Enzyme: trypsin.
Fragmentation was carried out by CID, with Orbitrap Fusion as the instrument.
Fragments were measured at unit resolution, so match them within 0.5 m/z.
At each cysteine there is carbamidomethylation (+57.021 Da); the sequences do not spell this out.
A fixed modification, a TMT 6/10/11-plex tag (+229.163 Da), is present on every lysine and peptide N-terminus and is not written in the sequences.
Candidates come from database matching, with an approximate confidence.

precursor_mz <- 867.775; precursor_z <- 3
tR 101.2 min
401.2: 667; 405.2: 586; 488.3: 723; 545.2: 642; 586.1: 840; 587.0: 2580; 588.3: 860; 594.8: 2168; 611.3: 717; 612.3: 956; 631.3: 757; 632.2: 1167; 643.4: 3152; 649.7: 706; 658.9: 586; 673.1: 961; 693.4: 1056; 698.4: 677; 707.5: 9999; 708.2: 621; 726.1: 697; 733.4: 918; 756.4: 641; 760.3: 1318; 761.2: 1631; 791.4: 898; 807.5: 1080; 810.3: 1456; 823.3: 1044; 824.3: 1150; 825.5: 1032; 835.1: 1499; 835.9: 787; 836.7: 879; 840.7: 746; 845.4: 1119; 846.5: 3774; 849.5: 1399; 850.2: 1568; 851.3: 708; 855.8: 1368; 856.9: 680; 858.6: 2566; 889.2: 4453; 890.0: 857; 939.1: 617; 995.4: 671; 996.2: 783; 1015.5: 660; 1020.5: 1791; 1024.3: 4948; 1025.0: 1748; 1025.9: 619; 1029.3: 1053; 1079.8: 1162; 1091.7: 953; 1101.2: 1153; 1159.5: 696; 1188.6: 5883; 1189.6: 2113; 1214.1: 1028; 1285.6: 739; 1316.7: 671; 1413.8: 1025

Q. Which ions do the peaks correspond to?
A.
* 401.2 = y3
* 545.2 = y5
* 632.2 = y6
* 733.4 = y7
* 846.5 = y8
* 1020.5 = y10
* 1188.6 = y12
* 594.8 = y12 2+
* 1316.7 = y13
* 658.9 = y13 2+
* 643.4 = b3
* 587.0 = b8 2+
* 1285.6 = b9
* 1413.8 = b10
* 707.5 = b10 2+
* 756.4 = b11 2+
* 791.4 = b12 2+
* 835.1 = b13 2+
* 1029.3 = b17 2+
* 1101.2 = b19 2+
* 1214.1 = b21 2+
* 1189.6 = y12 13C

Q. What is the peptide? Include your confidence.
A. LYHPDSTELQPASSLTSGSPER (confidence 99%)

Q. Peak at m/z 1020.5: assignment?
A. At m/z 1020.5 the ion is y10, which denotes the last 10 residues (SSLTSGSPER), charge 1+.

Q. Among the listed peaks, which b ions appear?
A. b3, b8, b9, b10, b11, b12, b13, b17, b19 and b21.